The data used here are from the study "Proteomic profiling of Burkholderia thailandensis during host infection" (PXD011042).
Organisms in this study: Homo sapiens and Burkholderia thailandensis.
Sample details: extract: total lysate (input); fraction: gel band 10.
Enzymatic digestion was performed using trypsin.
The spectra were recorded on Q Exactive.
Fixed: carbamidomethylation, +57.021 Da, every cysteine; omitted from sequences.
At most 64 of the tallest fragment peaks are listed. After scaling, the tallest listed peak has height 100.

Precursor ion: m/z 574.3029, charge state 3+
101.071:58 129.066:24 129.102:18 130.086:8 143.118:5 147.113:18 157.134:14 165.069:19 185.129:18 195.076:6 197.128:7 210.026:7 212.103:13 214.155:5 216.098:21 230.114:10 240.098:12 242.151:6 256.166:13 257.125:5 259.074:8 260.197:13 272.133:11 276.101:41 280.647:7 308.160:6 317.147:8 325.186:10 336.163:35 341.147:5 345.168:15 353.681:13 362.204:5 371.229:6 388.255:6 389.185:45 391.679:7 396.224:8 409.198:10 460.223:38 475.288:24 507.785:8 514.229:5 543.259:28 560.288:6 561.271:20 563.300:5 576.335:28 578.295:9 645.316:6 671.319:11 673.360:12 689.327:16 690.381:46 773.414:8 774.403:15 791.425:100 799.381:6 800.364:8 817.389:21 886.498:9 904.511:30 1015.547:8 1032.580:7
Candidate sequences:
#1 M(+15.99)QLATQQLTNTSQLK [99%]
Calculated mass: 1719.8825 Da
Explained intensity: 77%
Bonds covered: 13 of 14
From protein: Large ribosomal subunit protein uL29 (rpmC, Q2SU35)
Location: 30-44
Species: Burkholderia thailandensis
Precursor neutral mass: 1719.887 Da
Stretches of unproven order: M1-Q2
Peak labels: 147.113 -> y1 +K; 260.197 -> y2 +L; 388.255 -> y3 +Q; 475.288 -> y4 +S; 576.335 -> y5 +T; 690.381 -> y6 +N; 791.425 -> y7 +T; 904.511 -> y8 +L; 1032.580 -> y9 +Q; 276.101 -> b2 +M(+15.99)Q; 389.185 -> b3 +L; 460.223 -> b4 +A; 561.271 -> b5 +T; 689.327 -> b6 +Q; 817.389 -> b7 +Q; 129.102 -> y1-H2O; 130.086 -> y1-NH3; 371.229 -> y3-NH3; 673.360 -> y6-NH3; 773.414 -> y7-H2O; 774.403 -> y7-NH3; 886.498 -> y8-H2O; 1015.547 -> y9-NH3; 507.785 -> y9-H2O^2+; 212.103 -> b2-CH4SO; 259.074 -> b2-NH3; 325.186 -> b3-CH4SO; 396.224 -> b4-CH4SO; 543.259 -> b5-H2O; 671.319 -> b6-H2O; 799.381 -> b7-H2O; 800.364 -> b7-NH3; 157.134 -> internal LA-CO; 185.129 -> internal LA; 214.155 -> internal QL-CO; 216.098 -> internal TN; 230.114 -> internal TQ; 242.151 -> internal QL; 257.125 -> internal QQ; 317.147 -> internal TNT; 101.071 -> imm Q